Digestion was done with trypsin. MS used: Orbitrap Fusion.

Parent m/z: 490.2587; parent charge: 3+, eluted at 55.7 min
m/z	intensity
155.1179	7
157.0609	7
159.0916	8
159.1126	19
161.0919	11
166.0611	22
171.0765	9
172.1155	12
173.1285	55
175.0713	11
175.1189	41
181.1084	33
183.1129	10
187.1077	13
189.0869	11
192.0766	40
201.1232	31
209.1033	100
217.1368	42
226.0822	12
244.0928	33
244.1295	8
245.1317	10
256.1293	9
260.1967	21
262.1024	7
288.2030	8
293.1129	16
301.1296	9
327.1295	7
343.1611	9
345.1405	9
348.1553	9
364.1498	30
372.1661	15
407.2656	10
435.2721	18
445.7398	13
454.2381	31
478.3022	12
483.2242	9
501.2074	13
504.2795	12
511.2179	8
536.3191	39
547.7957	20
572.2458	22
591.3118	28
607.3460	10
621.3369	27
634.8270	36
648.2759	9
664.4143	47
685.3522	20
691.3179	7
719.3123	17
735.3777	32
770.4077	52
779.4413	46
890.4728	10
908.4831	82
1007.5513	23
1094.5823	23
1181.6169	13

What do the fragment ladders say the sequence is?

Precursor record: m/z 490.2587 | charge 3+ | neutral mass 1467.754 Da.

Starting from water plus a proton (19.018), the y series reads from the C-terminus:
y1 175.1189: +156.1011 = R
y2 288.2030: +113.0841 = L/I
y3 435.2721: +147.0691 = F
y4 536.3191: +101.0470 = T
y5 664.4143: +128.0952 = K
y6 779.4413: +115.0270 = D
y7 908.4831: +129.0418 = E
y8 1007.5513: +99.0682 = V
y9 1094.5823: +87.0310 = S
y10 1181.6169: +87.0346 = S
Last y -> MH+ (whole peptide): 287.14 = a gap that may be M + R, or T + W (this step gives no order)

Sequence with mass gaps: {287.14}SSVEDKTFLR. Each L may be isoleucine.

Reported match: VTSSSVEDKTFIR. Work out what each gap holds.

VTS accounts for the 287.14 gap (calc. 287.148).
Calculated mass 1467.757 Da; observed 1467.754 Da.

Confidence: 99%
Assigned peaks:
157.0609,int SS-H2O
159.1126,int SV-CO
161.0919,int TS-CO
171.0765,int TS-H2O
173.1285,a2
175.0713,int SS
175.1189,y1
183.1129,b2-H2O
187.1077,int SV
189.0869,int TS
201.1232,b2
244.0928,int SSS-H2O
244.1295,int DK
262.1024,int SSS
288.2030,y2
435.2721,y3
445.7398,y7-H2O 2+
504.2795,y8 2+
536.3191,y4
547.7957,y9 2+
591.3118,y10 2+
634.8270,y11 2+
664.4143,y5
685.3522,y12 2+
779.4413,y6
890.4728,y7-H2O
908.4831,y7
1007.5513,y8
1094.5823,y9
1181.6169,y10